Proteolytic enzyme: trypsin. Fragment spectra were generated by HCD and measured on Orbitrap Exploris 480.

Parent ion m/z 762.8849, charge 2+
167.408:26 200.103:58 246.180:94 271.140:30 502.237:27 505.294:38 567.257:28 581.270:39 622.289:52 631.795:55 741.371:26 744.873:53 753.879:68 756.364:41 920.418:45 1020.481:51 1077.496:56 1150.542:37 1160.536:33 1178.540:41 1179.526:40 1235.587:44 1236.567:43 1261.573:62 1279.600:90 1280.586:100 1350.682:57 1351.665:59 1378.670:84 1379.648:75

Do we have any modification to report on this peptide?
No, there is none to report.

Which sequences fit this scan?
AQAAREEYTGTTVK (99%)

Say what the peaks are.
* 200.103 = b2
* 246.180 = y2
* 271.140 = b3
* 502.237 = b9-NH3++
* 505.294 = y5
* 581.270 = b11-NH3++
* 631.795 = b12-NH3++
* 753.879 = parent-H2O++
* 756.364 = b7
* 1020.481 = b9
* 1077.496 = b10
* 1150.542 = a11
* 1160.536 = b11-H2O
* 1178.540 = b11
* 1261.573 = b12-H2O
* 1279.600 = b12
* 1378.670 = b13

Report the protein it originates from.
glutathione transferase (RvY_10057-1, A0A1D1VBI5, Ramazzottius varieornatus), residues 119 to 132.